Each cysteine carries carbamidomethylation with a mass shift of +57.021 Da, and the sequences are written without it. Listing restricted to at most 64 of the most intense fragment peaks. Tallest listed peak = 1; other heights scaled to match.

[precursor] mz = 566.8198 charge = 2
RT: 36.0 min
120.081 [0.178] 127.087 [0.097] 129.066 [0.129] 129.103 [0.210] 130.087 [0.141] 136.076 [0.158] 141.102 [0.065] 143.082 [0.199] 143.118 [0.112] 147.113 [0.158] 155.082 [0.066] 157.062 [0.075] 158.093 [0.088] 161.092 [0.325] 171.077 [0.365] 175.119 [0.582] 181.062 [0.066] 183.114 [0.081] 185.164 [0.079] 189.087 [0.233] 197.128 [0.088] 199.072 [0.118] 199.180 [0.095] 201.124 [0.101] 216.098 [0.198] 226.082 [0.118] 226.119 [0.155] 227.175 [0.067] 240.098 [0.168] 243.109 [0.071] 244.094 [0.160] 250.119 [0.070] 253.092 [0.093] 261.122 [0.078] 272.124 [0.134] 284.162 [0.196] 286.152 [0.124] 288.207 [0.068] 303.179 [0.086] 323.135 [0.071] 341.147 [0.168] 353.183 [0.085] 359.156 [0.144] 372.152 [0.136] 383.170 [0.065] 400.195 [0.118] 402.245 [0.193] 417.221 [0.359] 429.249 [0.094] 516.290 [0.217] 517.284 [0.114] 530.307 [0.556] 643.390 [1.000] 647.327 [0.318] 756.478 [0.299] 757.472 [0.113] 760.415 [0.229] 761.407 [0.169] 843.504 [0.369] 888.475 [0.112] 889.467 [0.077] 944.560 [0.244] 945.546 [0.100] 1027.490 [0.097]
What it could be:
  TSTSILINQR 99%
PTMs: none | Formula: C47H85N15O17 | Precursor error: +0.2 ppm | Stretches of unproven order: T1-S2
Marked peaks: 643.390: y5+, 175.119: y1+, 530.307: y4+, 843.504: y7+, 171.077: b2-H2O+, 417.221: y3+, 161.092: a2+, 756.478: y6+, 944.560: y8+, 189.087: b2+, 359.156: b4-H2O+, 272.124: b3-H2O+, 286.152: y2-NH3+, 400.195: y3-NH3+, 201.124: SI internal, 199.180: IL-CO internal, 158.093: y1-NH3+, 303.179: y2+, 183.114: SI-H2O internal, 243.109: NQ internal, 227.175: IL internal
Probably co-isolated: NEQLMNNIR/2 at m/z 566.28, with 244.094: b2+, 372.152: b3+, 402.245: y3+, 516.290: y4+, 647.327: y5+, 760.415: y6+, 888.475: y7+

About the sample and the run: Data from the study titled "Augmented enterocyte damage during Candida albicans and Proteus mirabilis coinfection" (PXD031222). Species in the dataset: Candida albicans and Proteus mirabilis HI4320. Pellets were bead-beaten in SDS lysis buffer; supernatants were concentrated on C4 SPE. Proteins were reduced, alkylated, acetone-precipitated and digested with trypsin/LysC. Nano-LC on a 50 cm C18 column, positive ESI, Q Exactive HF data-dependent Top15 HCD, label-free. The sample: strain: HI4320; medium: KBM cell culture medium; treatment: none (unconditioned medium); time: 5 h. The digestion used trypsin. The instrument in this experiment was Q Exactive HF.